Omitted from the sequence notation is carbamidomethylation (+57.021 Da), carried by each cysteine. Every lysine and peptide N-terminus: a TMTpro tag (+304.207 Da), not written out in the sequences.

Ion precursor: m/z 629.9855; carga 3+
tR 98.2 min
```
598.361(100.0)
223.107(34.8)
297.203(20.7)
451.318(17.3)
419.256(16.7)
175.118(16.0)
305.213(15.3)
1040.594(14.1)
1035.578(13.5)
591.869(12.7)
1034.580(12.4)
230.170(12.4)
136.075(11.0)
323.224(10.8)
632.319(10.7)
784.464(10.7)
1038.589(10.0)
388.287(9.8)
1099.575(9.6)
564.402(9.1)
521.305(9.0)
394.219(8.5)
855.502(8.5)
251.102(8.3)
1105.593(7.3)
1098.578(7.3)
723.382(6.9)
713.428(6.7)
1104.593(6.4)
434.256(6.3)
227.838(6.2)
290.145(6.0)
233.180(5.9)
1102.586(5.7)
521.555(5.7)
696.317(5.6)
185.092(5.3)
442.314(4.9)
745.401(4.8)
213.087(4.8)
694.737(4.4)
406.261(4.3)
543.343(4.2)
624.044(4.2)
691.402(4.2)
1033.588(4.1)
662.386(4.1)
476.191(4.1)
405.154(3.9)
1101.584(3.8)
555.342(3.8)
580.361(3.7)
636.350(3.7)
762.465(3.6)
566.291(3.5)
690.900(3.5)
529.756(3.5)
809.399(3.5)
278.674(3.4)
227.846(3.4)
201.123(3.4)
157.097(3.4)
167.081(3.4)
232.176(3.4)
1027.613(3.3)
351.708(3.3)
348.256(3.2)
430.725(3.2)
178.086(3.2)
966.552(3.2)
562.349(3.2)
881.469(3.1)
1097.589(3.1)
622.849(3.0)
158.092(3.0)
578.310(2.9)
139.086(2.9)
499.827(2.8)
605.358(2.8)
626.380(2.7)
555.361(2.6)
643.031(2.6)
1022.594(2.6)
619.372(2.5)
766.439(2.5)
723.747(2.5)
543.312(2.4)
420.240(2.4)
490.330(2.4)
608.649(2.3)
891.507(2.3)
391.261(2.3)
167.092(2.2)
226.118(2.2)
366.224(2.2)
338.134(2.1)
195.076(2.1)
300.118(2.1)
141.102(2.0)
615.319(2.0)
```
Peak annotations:
* 451.318 = y1
* 580.361 = y2
* 766.439 = y3
* 881.469 = y4
* 406.261 = b1
* 636.350 = b3
* 723.382 = b4
* 430.725 = b5^2
* 562.349 = y2-H2O
* 608.649 = precursor-CH4SO^3
* 305.213 = cleaved tag
Plausible peptides: {"TTESHM(ox)DWEK": 0.90}
Modified residues: oxidation on M6 | Calculated mass: 1886.9330 Da | Intensity explained: 10% | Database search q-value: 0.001 | Species: Homo sapiens | Neutral mass: 1886.935 Da | Stretches of unproven order: T2-E3

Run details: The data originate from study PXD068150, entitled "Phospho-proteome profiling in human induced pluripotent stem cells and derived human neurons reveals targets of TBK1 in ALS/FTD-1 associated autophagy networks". The biological material was derived from Homo sapiens. Sample conditions: method: TMTpro 18-plex, Orbitrap HCD MS2. Digestion: trypsin. MS2 fragmentation method: HCD.